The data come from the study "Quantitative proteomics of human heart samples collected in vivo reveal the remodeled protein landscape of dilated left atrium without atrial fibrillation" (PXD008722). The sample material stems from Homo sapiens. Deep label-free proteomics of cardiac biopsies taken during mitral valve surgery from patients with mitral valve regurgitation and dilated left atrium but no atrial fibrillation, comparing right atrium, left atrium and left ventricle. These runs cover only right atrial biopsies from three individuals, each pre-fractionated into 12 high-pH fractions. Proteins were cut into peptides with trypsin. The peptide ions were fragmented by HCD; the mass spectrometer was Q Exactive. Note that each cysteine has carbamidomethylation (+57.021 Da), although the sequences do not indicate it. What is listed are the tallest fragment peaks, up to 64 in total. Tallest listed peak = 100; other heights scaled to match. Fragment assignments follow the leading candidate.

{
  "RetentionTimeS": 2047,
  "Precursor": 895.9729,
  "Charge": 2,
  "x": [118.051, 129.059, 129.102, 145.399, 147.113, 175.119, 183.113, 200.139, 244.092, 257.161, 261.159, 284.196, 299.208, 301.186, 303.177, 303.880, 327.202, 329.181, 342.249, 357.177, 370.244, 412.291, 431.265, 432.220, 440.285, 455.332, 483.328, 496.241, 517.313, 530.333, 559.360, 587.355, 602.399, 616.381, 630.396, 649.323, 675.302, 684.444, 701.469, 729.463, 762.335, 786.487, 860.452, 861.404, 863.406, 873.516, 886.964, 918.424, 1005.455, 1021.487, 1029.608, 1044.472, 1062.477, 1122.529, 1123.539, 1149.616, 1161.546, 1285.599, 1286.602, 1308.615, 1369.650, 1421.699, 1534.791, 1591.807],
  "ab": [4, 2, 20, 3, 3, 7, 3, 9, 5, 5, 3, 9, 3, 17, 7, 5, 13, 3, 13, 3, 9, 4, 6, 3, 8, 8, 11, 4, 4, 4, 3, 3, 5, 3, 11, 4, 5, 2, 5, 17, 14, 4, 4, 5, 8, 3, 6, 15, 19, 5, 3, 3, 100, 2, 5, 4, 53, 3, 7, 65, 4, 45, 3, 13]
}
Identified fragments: 175.12 = y1+ +R | 303.18 = y3+ +GA | 432.22 = y4+ +E | 675.30 = y7+ +GGE | 762.34 = y8+ +S | 861.40 = y9+ +V | 918.42 = y10+ +G | 1005.46 = y11+ +S | 1062.48 = y12+ +G | 1161.55 = y13+ +V | 1308.62 = y14+ +F | 1421.70 = y15+ +L | 1534.79 = y16+ +I | 1591.81 = y17+ +G | 860.45 = y18++ +K | 200.14 = b2+ +AK | 257.16 = b3+ +G | 370.24 = b4+ +I | 483.33 = b5+ +L | 630.40 = b6+ +F | 729.46 = b7+ +V | 786.49 = b8+ +G | 873.52 = b9+ +S | 1029.61 = b11+ +GV | 1044.47 = y12-H2O+ | 183.11 = b2-NH3+ | 342.25 = a4+ | 455.33 = a5+ | 602.40 = a6+ | 701.47 = a7+ | 886.96 = p-H2O++ | 244.09 = int(GGE) | 261.16 = int(LF) | 284.20 = int(GIL) | 299.21 = int(KGI) | 412.29 = int(KGIL) | 431.27 = int(GILF)
Potential peptides: {"AKGILFVGSGVSGGEEGAR": "99%"}
PTMs: none; Elemental formula: C77H127N23O26; Monoisotopic mass: 1789.9323 Da; Error: -0.6 ppm; Explained intensity: 78%; Bond coverage: 15 of 18; Protein match: 6-phosphogluconate dehydrogenase, decarboxylating (PGD, P52209); Residues: 118-136; Precursor neutral mass: 1789.931 Da; Stretches of unproven order: G13-E15, G17-A18